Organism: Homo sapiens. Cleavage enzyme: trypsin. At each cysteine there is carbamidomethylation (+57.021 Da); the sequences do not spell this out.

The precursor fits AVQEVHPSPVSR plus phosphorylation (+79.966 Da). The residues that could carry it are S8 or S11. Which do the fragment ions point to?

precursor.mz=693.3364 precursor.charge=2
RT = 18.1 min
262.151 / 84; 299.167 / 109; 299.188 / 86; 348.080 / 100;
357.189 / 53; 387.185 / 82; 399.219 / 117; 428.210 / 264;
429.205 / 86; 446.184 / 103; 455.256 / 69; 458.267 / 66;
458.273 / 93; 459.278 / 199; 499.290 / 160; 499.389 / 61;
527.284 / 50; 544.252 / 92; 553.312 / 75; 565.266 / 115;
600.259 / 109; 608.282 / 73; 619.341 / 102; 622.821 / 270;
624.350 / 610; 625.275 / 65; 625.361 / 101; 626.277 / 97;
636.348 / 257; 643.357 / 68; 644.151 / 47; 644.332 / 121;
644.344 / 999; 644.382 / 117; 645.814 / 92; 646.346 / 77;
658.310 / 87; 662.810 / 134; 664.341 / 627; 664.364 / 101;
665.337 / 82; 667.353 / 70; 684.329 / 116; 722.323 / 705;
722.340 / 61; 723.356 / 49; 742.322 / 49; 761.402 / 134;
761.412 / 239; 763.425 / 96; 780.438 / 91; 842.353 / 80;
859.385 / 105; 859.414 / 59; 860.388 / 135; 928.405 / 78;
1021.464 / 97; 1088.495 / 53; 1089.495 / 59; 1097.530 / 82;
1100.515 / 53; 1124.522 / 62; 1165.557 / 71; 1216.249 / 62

With the modification at S8, the peptide reads AVQEVHPS(ph)PVSR. Take y2 at 262.151, y4 at 458.273 and b8 at 928.405: this evidence fits S8 and not S11.

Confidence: 99%
Ions assigned:
| m/z | ion |
|---|---|
| 262.151 | y2 |
| 458.273 | y4 |
| 625.275 | y5 |
| 722.323 | y6 |
| 859.385 | y7 |
| 544.252 | y9²⁺ |
| 608.282 | y10²⁺ |
| 299.167 | b3 |
| 428.210 | b4 |
| 527.284 | b5 |
| 664.341 | b6 |
| 761.402 | b7 |
| 928.405 | b8 |
| 1124.522 | b10 |
| 624.350 | y6-H3PO4 |
| 842.353 | y7-NH3 |
| 499.290 | a5 |
| 636.348 | a6 |
| 644.344 | p-H3PO4²⁺ |
| 684.329 | p-H2O²⁺ |